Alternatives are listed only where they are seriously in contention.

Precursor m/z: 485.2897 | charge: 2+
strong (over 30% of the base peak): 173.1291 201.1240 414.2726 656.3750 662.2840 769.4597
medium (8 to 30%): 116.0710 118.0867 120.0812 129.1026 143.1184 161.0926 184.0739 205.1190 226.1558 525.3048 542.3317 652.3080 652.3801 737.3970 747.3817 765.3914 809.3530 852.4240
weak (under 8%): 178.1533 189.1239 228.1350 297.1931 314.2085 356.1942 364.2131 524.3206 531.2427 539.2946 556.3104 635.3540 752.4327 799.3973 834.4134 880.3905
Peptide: SLLNQPKAV 99%
Modified residues: none
Calculated monoisotopic mass: 968.5655 Da
Precursor error: -0.7 ppm
Matched intensity: 61%
Bonds covered: 6 of 8
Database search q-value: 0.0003
Source protein: Claspin (CLSPN, Q9HAW4)
Precursor neutral mass: 968.565 Da
Marked peaks:
- y1+, 118.0867
- a2+, 173.1291
- y2+, 189.1239
- b2+, 201.1240
- PK internal, 226.1558
- LN internal, 228.1350
- PKA internal, 297.1931
- b3+, 314.2085
- LNQ internal, 356.1942
- y4+, 414.2726
- y5-NH3+, 525.3048
- y5+, 542.3317
- b5+, 556.3104
- b6-H2O+, 635.3540
- y6+, 656.3750
- y7-NH3+, 752.4327
- y7+, 769.4597

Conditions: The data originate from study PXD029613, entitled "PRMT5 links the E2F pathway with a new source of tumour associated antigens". Organism of origin: Homo sapiens. Sample details: strain: HCT116; material: colon cancer cells. The peptides were analyzed without enzymatic digestion. Data acquired on Orbitrap Fusion Lumos.